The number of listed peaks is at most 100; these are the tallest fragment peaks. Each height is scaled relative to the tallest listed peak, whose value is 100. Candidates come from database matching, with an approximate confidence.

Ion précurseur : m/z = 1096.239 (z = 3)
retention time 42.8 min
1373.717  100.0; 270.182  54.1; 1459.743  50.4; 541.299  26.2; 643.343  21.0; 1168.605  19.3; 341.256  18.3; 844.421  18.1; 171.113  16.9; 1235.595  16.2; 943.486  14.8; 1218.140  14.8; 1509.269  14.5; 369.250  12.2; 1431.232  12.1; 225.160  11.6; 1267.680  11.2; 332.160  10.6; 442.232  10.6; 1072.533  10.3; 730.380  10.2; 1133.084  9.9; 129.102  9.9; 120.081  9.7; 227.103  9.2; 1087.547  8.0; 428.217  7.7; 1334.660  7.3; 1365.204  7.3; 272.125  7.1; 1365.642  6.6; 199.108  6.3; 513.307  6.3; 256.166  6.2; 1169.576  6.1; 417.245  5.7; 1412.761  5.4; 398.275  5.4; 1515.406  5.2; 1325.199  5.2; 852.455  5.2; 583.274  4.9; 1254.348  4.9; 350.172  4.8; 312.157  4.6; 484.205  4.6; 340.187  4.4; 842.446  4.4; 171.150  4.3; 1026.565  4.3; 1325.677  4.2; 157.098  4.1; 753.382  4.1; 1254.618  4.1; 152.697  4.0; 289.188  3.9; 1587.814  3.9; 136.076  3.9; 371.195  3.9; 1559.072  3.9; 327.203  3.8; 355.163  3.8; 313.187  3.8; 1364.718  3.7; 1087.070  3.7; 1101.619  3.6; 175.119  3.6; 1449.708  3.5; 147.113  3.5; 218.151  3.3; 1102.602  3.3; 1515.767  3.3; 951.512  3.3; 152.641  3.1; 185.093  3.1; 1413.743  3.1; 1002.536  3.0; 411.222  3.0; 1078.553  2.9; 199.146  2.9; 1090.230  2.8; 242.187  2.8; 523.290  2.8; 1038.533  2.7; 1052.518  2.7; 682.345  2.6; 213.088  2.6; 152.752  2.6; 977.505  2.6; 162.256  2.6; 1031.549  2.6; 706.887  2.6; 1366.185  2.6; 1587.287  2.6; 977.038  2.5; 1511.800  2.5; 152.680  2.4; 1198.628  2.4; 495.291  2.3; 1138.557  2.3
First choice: IGVVGDPDVVAGFRLAGLTDVYEVNSPEQAAK, secure, 99%
Elemental formula: C146H232N38O48
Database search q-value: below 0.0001
Protein: A-type ATP synthase subunit F (atpF, Q6LYE8)
Fragment matches: 120.081 imm F; 129.102 y(1)-H2O; 136.076 imm Y; 147.113 y(1); 157.098 internal GV; 171.113 b(2); 171.150 internal VV-CO; 185.093 internal SP; 199.108 internal PE-CO; 199.146 internal VV; 213.088 internal DP; 218.151 y(2); 227.103 internal PE; 242.187 a(3); 256.166 internal GVV; 270.182 b(3); 272.125 internal VGD; 289.188 y(3); 312.157 internal PDV; 313.187 internal GVVG; 327.203 internal VVAG; 341.256 a(4); 355.163 internal PEQ; 369.250 b(4); 371.195 internal VVGD; 417.245 y(4); 513.307 a(6); 523.290 b(6)-H2O; 541.299 b(6); 643.343 y(6); 730.380 y(7); 753.382 b(8); 844.421 y(8); 852.455 b(9); 943.486 y(9); 951.512 b(10); 977.038 b(20)(2+); 1026.565 b(21)(2+); 1072.533 y(10); 1090.230 precursor-H2O(3+); 1133.084 y(21)(2+); 1168.605 y(22)(2+); 1218.140 y(23)(2+); 1235.595 y(11); 1267.680 y(24)(2+); 1325.199 y(25)(2+); 1334.660 y(12); 1364.718 b(14)-H2O; 1365.204 y(26)-NH3(2+); 1373.717 y(26)(2+); 1431.232 y(27)(2+); 1449.708 y(13); 1459.743 y(28)(2+); 1509.269 y(29)(2+)

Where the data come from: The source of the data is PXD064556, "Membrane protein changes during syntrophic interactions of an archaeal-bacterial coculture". Species listed for the study: Nitratidesulfovibrio vulgaris str. Hildenborough and Methanococcus maripaludis S2. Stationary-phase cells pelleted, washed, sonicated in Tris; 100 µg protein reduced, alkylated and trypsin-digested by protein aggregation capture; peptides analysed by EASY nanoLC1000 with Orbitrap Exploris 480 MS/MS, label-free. Conditions of this sample: treatment: monoculture; material: whole cells; medium: CCMA medium, anaerobic, 37 °C; time: stationary phase. The proteins were cleaved with trypsin. Fragment spectra were generated by HCD and measured on Orbitrap Exploris 480.